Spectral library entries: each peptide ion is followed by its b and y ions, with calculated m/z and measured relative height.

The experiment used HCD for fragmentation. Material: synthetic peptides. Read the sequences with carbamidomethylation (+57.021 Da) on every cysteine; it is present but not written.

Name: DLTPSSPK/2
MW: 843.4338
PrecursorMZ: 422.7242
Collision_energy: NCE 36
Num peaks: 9
147.113 18 y1
229.118 47 b2
244.166 100 y2
258.145 24 y5²⁺
330.166 5 b3
331.198 37 y3
418.230 24 y4
515.282 68 y5
616.330 26 y6

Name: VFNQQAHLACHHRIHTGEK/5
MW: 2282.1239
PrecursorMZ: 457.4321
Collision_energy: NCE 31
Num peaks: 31
147.113 52 y1
247.144 32 b2
276.155 9 y2
286.145 2 y5²⁺
326.514 4 y8³⁺
333.177 23 y3
372.200 7 y9³⁺
420.738 9 y7²⁺
425.544 4 y10³⁺
434.225 45 y4
449.223 14 y11³⁺
486.918 20 y12³⁺
489.267 52 y8²⁺
532.604 80 y13³⁺
556.283 79 y14³⁺
557.797 23 y9²⁺
571.283 18 y5
598.969 21 y15³⁺
617.304 4 b5
637.812 36 y10²⁺
641.655 20 y16³⁺
673.331 100 y11²⁺
679.670 77 y17³⁺
684.367 12 y6
729.873 89 y12²⁺
798.402 62 y13²⁺
825.400 18 b7
833.921 46 y14²⁺
840.469 9 y7
897.950 16 y15²⁺
977.528 9 y8

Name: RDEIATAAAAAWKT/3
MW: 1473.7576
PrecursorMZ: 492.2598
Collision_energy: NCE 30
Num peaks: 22
120.066 100 y1
248.160 20 y2
293.153 4 b5²⁺
343.677 5 b6²⁺
379.196 14 b7²⁺
401.178 13 b3
414.714 15 b8²⁺
434.240 18 y3
450.233 12 b9²⁺
505.277 25 y4
514.262 22 b4
576.314 34 y5
585.299 36 b5
647.351 31 y6
678.357 5 b13²⁺
686.347 27 b6
718.388 22 y7
757.384 40 b7
789.425 12 y8
828.421 23 b8
899.458 8 b9
1041.532 7 b11

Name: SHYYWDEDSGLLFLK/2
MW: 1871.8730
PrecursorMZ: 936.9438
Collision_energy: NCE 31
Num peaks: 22
147.113 15 y1
225.098 100 b2
260.197 17 y2
388.162 75 b3
407.265 15 y3
520.349 9 y4
551.225 18 b4
633.433 3 y5
690.455 5 y6
737.304 3 b5
777.487 12 y7
852.331 3 b6
892.514 8 y8
893.428 3 y14²⁺
1021.556 8 y9
1136.583 17 y10
1240.454 9 b10
1322.663 20 y11
1353.538 11 b11
1466.622 6 b12
1485.726 12 y12
1648.789 8 y13

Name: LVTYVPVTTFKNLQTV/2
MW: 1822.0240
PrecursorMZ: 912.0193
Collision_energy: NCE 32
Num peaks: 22
118.086 3 y1
213.160 59 b2
219.134 13 y2
314.207 70 b3
347.193 4 y3
477.271 64 b4
574.320 3 y5
576.339 15 b5
624.353 5 y11²⁺
673.392 5 b6
673.888 1 y12²⁺
702.414 21 y6
849.483 10 y7
873.508 7 b8
950.531 9 y8
1051.578 18 y9
1150.647 4 y10
1247.699 100 y11
1346.768 6 y12
1363.762 1 b12
1476.846 2 b13
1610.879 2 y14

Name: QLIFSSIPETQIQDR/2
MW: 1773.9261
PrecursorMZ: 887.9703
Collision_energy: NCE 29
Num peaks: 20
175.119 5 y1
242.150 22 b2
290.146 3 y2
355.234 21 b3
418.204 3 y3
493.749 3 y8²⁺
502.302 4 b4
531.289 3 y4
589.334 2 b5
659.347 4 y5
676.366 3 b6
760.395 5 y6
789.451 1 b7
889.437 2 y7
986.490 100 y8
1099.574 8 y9
1186.606 13 y10
1273.638 17 y11
1420.707 22 y12
1533.791 7 y13

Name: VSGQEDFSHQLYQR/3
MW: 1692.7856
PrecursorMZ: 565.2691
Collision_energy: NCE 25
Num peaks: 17
175.119 1 y1
187.108 20 b2
303.178 1 y2
372.188 2 b4
422.725 2 y6²⁺
466.241 5 y3
539.775 4 y8²⁺
579.325 4 y4
597.289 8 y9²⁺
661.810 20 y10²⁺
707.383 3 y5
725.839 6 y11²⁺
754.350 88 y12²⁺
797.866 100 y13²⁺
844.442 2 y6
931.474 2 y7
1078.543 1 y8

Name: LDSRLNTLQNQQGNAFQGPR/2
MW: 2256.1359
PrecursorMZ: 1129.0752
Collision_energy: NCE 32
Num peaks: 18
175.119 1 y1
272.172 1 y2
329.193 2 y3
457.252 2 y4
472.251 1 b4
604.320 1 y5
675.357 1 y6
789.400 1 y7
846.422 3 y8
913.510 1 b8
974.480 1 y9
993.493 2 b18²⁺
1015.020 100 y18²⁺
1102.539 2 y10
1155.612 2 b10
1216.582 3 y11
1344.640 2 y12
1672.815 1 y15

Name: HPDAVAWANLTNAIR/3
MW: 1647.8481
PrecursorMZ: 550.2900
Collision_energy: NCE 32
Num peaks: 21
175.119 15 y1
235.119 16 b2
288.203 6 y2
296.148 1 b6²⁺
350.146 2 b3
359.240 9 y3
389.188 9 b7²⁺
421.183 9 b4
424.706 4 b8²⁺
473.283 46 y4
520.251 24 b5
538.270 3 b10²⁺
574.331 100 y5
591.289 72 b6
687.415 27 y6
777.368 29 b7
801.458 50 y7
848.405 18 b8
872.495 16 y8
962.448 19 b9
1058.574 2 y9

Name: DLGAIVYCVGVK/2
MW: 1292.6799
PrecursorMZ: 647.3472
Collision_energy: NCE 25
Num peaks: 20
147.113 5 y1
229.118 25 b2
246.181 3 y2
286.140 52 b3
303.203 9 y3
357.177 79 b4
402.271 4 y4
412.720 1 y7²⁺
469.262 4 y8²⁺
470.261 28 b5
533.292 2 y10²⁺
562.302 12 y5
569.329 10 b6
725.365 60 y6
732.393 2 b7
824.433 100 y7
937.518 65 y8
991.492 1 b9
1008.555 10 y9
1065.576 43 y10

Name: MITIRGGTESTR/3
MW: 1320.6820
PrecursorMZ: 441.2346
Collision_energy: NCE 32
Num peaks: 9
175.119 5 y1
245.132 3 b2
363.199 4 y3
432.220 2 y8²⁺
488.762 7 y9²⁺
492.241 1 y4
539.286 100 y10²⁺
595.828 36 y11²⁺
707.332 7 y7